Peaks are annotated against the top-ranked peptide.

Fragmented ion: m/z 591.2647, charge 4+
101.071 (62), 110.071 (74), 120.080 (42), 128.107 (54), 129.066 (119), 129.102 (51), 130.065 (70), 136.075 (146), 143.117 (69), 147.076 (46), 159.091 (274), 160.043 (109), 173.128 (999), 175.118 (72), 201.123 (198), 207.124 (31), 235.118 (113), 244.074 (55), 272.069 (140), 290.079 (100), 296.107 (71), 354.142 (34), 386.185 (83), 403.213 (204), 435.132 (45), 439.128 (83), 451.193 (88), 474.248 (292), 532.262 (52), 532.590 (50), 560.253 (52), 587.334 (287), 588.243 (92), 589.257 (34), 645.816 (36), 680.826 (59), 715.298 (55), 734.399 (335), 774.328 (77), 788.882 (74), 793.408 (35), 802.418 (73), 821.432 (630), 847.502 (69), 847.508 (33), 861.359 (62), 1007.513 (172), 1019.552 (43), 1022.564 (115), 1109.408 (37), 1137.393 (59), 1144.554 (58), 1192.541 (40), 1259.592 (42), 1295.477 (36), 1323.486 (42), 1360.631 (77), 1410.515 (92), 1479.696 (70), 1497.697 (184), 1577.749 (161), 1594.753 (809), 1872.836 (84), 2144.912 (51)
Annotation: 175.118 (y1 +R) | 403.213 (y3 +PM) | 474.248 (y4 +A) | 587.334 (y5 +L) | 734.399 (y6 +F) | 821.432 (y7 +S) | 1007.513 (y8 +W) | 1144.554 (y9 +H) | 1259.592 (y10 +D) | 1360.631 (y11 +T) | 680.826 (y11 2+) | 1497.697 (y12 +H) | 1594.753 (y13 +P) | 532.262 (y13 3+) | 1872.836 (y15 +YD) | 201.123 (b2 +TV) | 386.185 (y3-NH3) | 1479.696 (y12-H2O) | 1577.749 (y13-NH3) | 788.882 (y13-H2O 2+) | 2144.912 (y17-NH3) | 173.128 (a2) | 207.124 (internal PH-CO) | 235.118 (internal PH) | 272.069 (internal EC[Carbamidomethyl]-H2O) | 290.079 (internal EC[Carbamidomethyl]) | 354.142 (internal HTD) | 439.128 (internal C[Carbamidomethyl]YD) | 451.193 (internal DPHT) | 774.328 (internal PHTDHW) | 110.071 (immonium H) | 120.080 (immonium F) | 136.075 (immonium Y) | 159.091 (immonium W)
First choice: TVEC[Carbamidomethyl]YDPHTDHWSFLAPMR [99%]
Modifications: carbamidomethylation on C4
Elemental formula: C105H148N28O31S2
Monoisotopic mass: 2361.0307 Da
Backbone bonds with an ion: 14 of 18
Observed mass: 2361.030 Da
Residues whose order the peaks leave open: T1-V2, E3-C4, Y5-D6, P17-M18

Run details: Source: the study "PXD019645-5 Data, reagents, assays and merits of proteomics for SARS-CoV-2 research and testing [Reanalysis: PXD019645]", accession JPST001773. Peptides were generated by digestion with trypsin. These spectra were measured on Orbitrap Fusion Lumos.